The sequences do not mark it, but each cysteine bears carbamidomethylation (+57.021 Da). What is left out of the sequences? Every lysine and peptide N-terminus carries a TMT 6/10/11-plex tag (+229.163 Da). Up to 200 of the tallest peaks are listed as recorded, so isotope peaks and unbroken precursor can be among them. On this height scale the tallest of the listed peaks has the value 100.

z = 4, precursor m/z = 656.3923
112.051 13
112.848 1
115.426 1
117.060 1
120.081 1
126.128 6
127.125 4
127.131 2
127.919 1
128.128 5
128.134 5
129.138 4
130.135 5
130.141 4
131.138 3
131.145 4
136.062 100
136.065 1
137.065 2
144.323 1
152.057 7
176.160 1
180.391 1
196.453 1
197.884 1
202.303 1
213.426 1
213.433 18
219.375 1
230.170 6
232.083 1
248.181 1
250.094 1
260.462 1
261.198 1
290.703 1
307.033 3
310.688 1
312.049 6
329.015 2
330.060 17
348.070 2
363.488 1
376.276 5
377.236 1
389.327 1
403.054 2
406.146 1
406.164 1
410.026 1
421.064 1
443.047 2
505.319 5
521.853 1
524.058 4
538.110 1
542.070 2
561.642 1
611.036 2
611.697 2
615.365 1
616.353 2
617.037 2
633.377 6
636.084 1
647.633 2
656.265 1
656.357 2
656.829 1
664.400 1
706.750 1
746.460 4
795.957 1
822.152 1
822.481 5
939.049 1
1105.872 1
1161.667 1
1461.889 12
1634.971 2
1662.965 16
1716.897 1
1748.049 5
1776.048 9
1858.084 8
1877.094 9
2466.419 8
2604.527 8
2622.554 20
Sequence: SKSVKEDSNLTLQEK
Estimated confidence: secure, 99%
Molecular formula: C103[13C]16H204N24[15N]4O36
Calculated monoisotopic mass: 2621.5411 Da
Explained intensity: 38%
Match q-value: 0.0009
From protein: Ras GTPase-activating-like protein IQGAP1 (IQGAP1, P46940)
Protein positions: 1441-1455
Species: Homo sapiens
Residues whose order the peaks leave open: S1-D7, S8-N9
Explained peaks:
- precursor, 2622.55
- b(9), 1662.97
- b(7), 1461.89
- b(11), 1877.09
- b(10), 1776.05
- y(3), 633.38
- reporter, 126.13
- tag ion, 230.17
- y(1), 376.28
- a(10), 1748.05
- reporter, 128.13
- y(2), 505.32
- reporter, 130.14
- reporter, 128.13
- reporter, 131.15
- reporter, 129.14
- reporter, 130.14
- y(4), 746.46
- reporter, 127.13
- reporter, 131.14
- a(9), 1634.97
- reporter, 127.13
- y(3)-NH3, 616.35
- b(13)³⁺, 706.75
- y(3)-H2O, 615.37
- b(11)²⁺, 939.05
- y(8), 1161.67

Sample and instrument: Sample from Homo sapiens. Conditions of this sample: material: esophageal biopsy; multiplexed: Barrett's esophagus, paired adjacent normal and non-Barrett's control biopsies. Enzymatic digestion was performed using trypsin. Spectrometer: Q Exactive HF-X. Processing: isotope clusters collapsed and converted to charge 1; other peaks left as measured.